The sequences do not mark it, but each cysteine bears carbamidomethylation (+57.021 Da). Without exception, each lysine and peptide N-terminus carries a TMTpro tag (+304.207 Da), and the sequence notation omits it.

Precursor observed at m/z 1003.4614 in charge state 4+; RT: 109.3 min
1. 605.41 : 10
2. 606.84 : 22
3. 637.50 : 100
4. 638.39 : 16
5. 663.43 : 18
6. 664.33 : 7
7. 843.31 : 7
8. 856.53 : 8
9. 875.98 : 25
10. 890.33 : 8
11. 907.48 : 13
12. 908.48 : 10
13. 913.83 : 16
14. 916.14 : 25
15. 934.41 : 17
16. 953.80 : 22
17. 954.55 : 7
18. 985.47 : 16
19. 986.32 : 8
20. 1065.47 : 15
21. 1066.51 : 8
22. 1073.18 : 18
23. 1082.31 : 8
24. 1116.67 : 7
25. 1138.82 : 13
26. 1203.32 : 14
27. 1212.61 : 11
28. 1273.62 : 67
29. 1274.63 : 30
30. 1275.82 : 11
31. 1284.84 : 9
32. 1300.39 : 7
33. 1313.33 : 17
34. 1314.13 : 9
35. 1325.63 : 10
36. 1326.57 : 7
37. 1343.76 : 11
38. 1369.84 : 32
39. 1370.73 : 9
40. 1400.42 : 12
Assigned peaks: 664.33 is y6, 907.48 is y8, 1273.62 is y12, 637.50 is y12++, 1343.76 is y24++, 1400.42 is y25++, 934.41 is b7, 1065.47 is b8, 1325.63 is b10, 663.43 is b10++, 1138.82 is b18++, 1203.32 is b19++, 1284.84 is b20++, 1313.33 is b21++, 1369.84 is b22++, 890.33 is y8-NH3, 1073.18 is b17-H2O++, 916.14 is y17-H2O++ or b14++, 1212.61 is b9 or y22-H2O++, 1066.51 is b8 isotope, 1274.63 is y12 isotope, 1326.57 is b10 isotope
Assignment: AAGDDEAMFIDENFCTALEYGLPPTAGWGM[Oxidation]GIDR, 60%; alternatively other, 40%
Observed mass: 4009.816 Da

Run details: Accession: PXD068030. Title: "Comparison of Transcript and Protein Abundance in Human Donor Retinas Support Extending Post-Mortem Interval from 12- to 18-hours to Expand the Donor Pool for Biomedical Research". The material is from Homo sapiens. Recorded for this sample: material: retina (macular punch inferior to fovea); mixed in multiplex: post-mortem interval 12 h and 18 h, 7 donors; fraction: high pH fraction 23% acetonitrile. The peptides come from proteins digested with trypsin. These are CID spectra acquired on Orbitrap Eclipse. Fragments were measured at unit resolution, so match them within 0.5 m/z.